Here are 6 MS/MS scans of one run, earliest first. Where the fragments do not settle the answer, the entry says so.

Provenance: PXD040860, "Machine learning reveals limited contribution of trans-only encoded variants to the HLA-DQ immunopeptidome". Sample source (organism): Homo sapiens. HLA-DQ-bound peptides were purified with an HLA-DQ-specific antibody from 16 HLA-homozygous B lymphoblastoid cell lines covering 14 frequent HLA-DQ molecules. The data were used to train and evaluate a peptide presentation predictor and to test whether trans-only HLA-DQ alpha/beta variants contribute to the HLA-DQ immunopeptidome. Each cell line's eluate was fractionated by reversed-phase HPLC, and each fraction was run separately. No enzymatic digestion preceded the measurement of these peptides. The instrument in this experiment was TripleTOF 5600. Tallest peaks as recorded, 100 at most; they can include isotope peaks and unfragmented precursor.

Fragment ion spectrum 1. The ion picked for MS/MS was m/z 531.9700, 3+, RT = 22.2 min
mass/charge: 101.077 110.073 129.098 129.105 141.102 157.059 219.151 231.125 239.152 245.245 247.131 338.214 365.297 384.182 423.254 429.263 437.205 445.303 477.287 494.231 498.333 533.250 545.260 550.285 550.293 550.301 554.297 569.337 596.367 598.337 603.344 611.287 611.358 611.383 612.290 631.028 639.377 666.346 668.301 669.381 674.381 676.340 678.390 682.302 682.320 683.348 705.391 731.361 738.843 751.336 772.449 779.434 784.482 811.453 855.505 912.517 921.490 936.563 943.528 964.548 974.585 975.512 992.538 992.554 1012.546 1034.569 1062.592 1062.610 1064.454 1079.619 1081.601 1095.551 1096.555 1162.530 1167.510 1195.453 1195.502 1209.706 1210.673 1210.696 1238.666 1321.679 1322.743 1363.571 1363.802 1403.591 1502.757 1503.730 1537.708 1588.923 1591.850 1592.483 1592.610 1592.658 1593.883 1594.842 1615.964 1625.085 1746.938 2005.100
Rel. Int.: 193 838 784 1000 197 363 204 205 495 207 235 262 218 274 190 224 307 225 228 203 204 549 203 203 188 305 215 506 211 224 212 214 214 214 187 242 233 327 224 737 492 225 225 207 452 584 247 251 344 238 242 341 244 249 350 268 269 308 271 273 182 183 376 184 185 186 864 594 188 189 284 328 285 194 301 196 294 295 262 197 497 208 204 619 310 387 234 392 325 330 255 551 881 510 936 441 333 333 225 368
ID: GAKVAAALTKAVEHLD - high
Annotated peaks: prec = 1593.88, imm H = 110.07, y13^2 = 669.38, y6 = 683.35, b7 = 569.34, y12 = 1238.67, b3-H2O = 239.15, b14^2 = 674.38, y3 = 384.18, b4-H2O = 338.21, y2 = 247.13

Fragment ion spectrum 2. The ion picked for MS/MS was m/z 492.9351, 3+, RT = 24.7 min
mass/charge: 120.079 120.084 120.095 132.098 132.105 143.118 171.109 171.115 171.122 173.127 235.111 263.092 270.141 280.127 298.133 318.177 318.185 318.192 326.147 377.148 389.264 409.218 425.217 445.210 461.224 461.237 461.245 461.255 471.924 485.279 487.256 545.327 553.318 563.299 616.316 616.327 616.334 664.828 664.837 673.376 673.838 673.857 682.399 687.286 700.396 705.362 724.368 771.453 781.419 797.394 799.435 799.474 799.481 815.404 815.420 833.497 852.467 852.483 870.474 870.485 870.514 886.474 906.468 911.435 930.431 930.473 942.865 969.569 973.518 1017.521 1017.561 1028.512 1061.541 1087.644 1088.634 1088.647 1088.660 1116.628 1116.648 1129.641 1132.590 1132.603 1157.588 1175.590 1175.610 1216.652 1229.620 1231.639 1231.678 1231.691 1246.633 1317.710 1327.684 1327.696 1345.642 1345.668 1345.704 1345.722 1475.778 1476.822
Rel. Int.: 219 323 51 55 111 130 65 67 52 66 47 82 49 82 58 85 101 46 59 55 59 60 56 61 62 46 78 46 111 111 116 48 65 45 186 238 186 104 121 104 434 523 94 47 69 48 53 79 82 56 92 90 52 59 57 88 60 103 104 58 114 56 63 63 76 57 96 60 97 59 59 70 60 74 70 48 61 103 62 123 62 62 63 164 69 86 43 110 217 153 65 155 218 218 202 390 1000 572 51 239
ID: VAFVKHSTVFDNL - very high
Annotated peaks: b12 = 1345.70, b11^2 = 616.33, imm F = 120.08, b12-H2O = 1327.68, a12 = 1317.71, a2 = 143.12, b12-NH3^2 = 664.84, prec-NH3^3 = 487.26, y1 = 132.11, b9^2 = 485.28, b11 = 1231.64, b10 = 1116.63, b3 = 318.19, b6 = 682.40, a10 = 1088.63, b2 = 171.12, b9 = 969.57, b8-H2O = 852.47, internal HST = 326.15, b8 = 870.49, internal HSTV = 425.22, internal FDN = 377.15

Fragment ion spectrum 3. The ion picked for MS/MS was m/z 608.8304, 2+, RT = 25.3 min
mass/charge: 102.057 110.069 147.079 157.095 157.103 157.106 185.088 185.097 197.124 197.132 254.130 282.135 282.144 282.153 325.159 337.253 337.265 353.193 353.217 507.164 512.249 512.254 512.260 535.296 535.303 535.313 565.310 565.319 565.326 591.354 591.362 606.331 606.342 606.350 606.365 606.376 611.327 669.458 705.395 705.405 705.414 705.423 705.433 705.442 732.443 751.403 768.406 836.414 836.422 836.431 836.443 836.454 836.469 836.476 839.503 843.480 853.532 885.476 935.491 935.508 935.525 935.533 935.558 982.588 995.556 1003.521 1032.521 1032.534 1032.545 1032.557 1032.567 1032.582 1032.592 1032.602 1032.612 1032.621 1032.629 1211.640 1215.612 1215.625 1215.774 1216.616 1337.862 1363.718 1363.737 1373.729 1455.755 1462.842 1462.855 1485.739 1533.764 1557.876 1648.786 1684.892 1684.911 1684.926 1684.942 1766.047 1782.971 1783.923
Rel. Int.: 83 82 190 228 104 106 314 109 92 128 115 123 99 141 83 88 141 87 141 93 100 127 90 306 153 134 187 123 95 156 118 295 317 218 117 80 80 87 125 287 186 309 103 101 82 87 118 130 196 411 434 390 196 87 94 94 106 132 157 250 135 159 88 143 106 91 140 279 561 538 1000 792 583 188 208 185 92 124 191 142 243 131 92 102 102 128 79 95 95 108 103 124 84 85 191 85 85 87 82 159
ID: SPPVMVAGGRVF - very high
Annotated peaks: y10 = 1032.57, y8 = 836.44, b2 = 185.09, y5 = 535.30, y6 = 606.33, y7 = 705.41, y9 = 935.51, a2 = 157.10, y11^2 = 565.31, b10-NH3 = 935.49, b5 = 512.25, b3 = 282.14, b6 = 611.33

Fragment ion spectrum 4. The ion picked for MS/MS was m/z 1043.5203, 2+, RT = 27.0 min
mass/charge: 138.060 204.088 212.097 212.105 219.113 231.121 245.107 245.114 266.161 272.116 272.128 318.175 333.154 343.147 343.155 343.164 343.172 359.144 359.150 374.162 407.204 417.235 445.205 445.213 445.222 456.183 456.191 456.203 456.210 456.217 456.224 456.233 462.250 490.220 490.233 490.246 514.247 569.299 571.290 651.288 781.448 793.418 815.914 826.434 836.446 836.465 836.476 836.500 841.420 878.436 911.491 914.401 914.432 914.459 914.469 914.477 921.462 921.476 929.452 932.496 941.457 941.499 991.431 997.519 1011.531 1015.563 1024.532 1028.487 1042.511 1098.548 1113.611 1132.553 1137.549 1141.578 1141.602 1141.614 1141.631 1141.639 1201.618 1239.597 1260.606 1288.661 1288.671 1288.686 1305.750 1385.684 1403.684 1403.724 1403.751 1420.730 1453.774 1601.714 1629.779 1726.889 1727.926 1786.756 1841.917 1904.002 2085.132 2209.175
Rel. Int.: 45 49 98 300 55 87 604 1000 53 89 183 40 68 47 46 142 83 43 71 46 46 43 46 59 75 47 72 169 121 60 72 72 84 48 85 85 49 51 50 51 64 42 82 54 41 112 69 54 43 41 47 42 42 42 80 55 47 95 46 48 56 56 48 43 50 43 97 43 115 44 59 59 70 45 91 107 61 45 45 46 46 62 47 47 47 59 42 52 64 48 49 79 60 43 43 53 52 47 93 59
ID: GDVAFVKHSTVFDNLPNPE - very high
Annotated peaks: y2 = 245.11, b3 = 272.13, b4 = 343.16, y4 = 456.21, b10-H2O = 1024.53, b11 = 1141.60, b5 = 490.23, b9-H2O^2 = 462.25, b15^2 = 815.91, y3 = 359.15, a11 = 1113.61, b13-H2O = 1385.68, b9 = 941.50, b17 = 1841.92, y5 = 569.30, b6-H2O = 571.29, b17^2 = 921.46, b12 = 1288.67, b13 = 1403.68, b8-H2O = 836.45

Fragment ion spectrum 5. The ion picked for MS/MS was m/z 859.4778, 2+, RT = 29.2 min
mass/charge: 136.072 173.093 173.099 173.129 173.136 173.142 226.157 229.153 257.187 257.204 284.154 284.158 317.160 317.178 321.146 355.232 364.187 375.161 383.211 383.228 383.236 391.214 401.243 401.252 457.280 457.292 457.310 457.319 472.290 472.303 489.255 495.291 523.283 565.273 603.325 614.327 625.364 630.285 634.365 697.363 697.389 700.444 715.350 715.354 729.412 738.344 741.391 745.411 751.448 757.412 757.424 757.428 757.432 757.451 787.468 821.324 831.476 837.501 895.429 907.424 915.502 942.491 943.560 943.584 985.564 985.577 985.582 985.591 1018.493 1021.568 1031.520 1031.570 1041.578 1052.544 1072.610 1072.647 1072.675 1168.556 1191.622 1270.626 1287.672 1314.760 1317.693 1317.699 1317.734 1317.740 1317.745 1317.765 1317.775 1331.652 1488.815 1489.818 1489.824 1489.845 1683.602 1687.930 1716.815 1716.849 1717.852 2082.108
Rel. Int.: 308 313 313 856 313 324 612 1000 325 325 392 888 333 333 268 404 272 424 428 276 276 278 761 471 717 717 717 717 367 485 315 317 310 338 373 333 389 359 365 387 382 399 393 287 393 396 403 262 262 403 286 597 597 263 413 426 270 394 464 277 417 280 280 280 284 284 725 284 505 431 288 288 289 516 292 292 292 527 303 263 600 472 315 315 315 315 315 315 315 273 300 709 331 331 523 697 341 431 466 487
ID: TVTVSSASPTSPKVFPL - high
Annotated peaks: y2 = 229.15, b3-H2O = 284.16, a2 = 173.13, b4 = 401.24, y4-H2O = 457.28, b15 = 1489.82, b11 = 1018.49, y7 = 787.47, y6 = 700.44, y13 = 1317.70, y10 = 1072.61, b8-H2O = 715.35, y9 = 985.58, b4-H2O = 383.23, b15^2 = 745.41

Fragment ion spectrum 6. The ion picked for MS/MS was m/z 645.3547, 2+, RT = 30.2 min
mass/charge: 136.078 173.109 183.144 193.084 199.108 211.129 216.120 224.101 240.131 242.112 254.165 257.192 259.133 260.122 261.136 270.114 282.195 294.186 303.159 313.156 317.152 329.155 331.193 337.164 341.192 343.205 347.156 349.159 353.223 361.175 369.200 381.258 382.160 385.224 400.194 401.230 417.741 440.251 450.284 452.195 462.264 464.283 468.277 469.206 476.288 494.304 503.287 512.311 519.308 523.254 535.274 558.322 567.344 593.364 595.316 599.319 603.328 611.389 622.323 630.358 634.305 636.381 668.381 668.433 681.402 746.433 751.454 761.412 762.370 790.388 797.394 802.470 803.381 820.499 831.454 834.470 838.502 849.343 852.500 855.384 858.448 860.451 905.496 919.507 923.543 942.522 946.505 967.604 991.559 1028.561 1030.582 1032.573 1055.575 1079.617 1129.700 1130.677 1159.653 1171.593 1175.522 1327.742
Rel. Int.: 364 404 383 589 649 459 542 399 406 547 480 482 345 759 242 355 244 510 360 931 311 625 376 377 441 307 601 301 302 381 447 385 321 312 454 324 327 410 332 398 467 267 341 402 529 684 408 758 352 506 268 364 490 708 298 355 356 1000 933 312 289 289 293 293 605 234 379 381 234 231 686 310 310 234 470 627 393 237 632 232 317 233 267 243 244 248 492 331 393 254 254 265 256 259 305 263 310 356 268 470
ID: GVPTLSIVASTASS - low
Annotated peaks: y4-H2O = 347.16, y2 = 193.08, y5 = 452.20, b9 = 838.50, b5 = 468.28, b12-H2O = 1079.62, b9-H2O = 820.50